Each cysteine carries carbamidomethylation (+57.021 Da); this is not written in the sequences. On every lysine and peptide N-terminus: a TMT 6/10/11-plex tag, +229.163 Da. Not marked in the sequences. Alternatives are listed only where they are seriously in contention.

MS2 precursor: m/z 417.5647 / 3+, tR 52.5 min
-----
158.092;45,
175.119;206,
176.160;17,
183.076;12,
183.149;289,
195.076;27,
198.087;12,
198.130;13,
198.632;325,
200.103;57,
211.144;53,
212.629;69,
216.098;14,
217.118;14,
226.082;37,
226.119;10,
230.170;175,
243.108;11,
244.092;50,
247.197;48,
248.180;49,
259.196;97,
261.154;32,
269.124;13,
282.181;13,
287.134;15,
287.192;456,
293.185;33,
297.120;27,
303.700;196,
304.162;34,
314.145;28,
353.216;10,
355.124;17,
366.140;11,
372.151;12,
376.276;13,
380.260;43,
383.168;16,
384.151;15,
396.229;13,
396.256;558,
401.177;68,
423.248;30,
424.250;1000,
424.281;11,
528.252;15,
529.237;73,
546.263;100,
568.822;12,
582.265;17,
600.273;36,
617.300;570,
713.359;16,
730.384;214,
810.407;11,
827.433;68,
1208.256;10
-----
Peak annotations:
y1-NH3 158.09
y1 175.12
internal PL-CO 183.15
internal AQ 200.10
internal PL 211.14
b2++ 212.63
internal NE-CO 216.10
internal NE-H2O 226.08
intact tag 230.17
internal QN 243.11
internal NE 244.09
a1 259.20
b3++ 261.15
internal PLA 282.18
y2-NH3 287.13
b1 287.19
y2 304.16
internal AQN 314.15
b5++ 353.22
internal QNE 372.15
a2 396.26
y3-NH3 401.18
b2 424.25
y4-H2O 528.25
y4-NH3 529.24
y4 546.26
y5-NH3 600.27
y5 617.30
y6-NH3 713.36
y6 730.38
y7-NH3 810.41
y7 827.43
Peptide: GHPLAQNER, probability 99%
Molecular formula: C50[13C]4H88N17[15N]O16
Calculated mass: 1249.6730 Da
Precursor mass error: -0.6 ppm
Matched intensity: 82%
Bonds covered: 7 of 8
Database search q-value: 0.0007
Neutral mass: 1249.672 Da
Order taken from the database: Q6-N7

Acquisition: The sample was sourced from Homo sapiens. Experimental condition: material: lung tissue; clinical group: never-smoker lung adenocarcinoma without EGFR or ALK alteration; extract: tryptic peptides, high-pH reversed-phase fraction, global proteome; fraction: 5. The sample was digested using trypsin. Instrument: Q Exactive; fragmentation: HCD.